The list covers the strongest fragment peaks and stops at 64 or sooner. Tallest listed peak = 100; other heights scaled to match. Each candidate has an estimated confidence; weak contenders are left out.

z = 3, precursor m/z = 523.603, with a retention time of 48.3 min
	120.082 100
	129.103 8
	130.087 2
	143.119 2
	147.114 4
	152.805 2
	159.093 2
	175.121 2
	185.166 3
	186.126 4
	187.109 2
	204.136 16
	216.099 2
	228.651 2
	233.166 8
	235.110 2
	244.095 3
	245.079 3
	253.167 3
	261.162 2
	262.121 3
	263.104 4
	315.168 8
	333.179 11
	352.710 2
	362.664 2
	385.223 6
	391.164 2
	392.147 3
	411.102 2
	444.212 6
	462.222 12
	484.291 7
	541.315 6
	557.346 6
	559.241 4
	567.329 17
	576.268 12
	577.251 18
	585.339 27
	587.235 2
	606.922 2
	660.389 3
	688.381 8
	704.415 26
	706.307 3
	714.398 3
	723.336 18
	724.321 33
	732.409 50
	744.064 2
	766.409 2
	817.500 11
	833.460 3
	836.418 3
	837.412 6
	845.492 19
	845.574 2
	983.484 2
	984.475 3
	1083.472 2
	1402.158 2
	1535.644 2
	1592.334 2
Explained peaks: [(147.114, "y1"), (204.136, "y2"), (333.179, "y3"), (462.222, "y4"), (577.251, "y5"), (724.321, "y6"), (362.664, "y6(2+)"), (837.412, "y7"), (984.475, "y8"), (385.223, "b3"), (484.291, "b4"), (585.339, "b5"), (732.409, "b6"), (845.492, "b7"), (129.103, "y1-H2O"), (130.087, "y1-NH3"), (186.126, "y2-H2O"), (187.109, "y2-NH3"), (315.168, "y3-H2O"), (444.212, "y4-H2O"), (559.241, "y5-H2O"), (706.307, "y6-H2O"), (253.167, "b2-NH3"), (567.329, "b5-H2O"), (714.398, "b6-H2O"), (557.346, "a5"), (704.415, "a6"), (817.500, "a7"), (233.166, "internal-FL-CO"), (235.110, "internal-FN(deam)-CO"), (245.079, "internal-N(deam)E"), (261.162, "internal-FL"), (263.104, "internal-FN(deam)"), (392.147, "internal-FN(deam)E"), (120.082, "imm(F)")]
Possible peptides:
#1 IRDVTFLFN(deam)EEGK [98%]
Mods: deamidation on N9
Molecular formula: C71H109N17O23
Theoretical neutral mass: 1567.7882 Da
Bonds covered: 10 of 12
Precursor neutral mass: 1567.787 Da
Residues whose order the peaks leave open: I1-D3

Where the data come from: The protein sample was treated with trypsin for digestion. Acquisition: HCD on Orbitrap Exploris 480.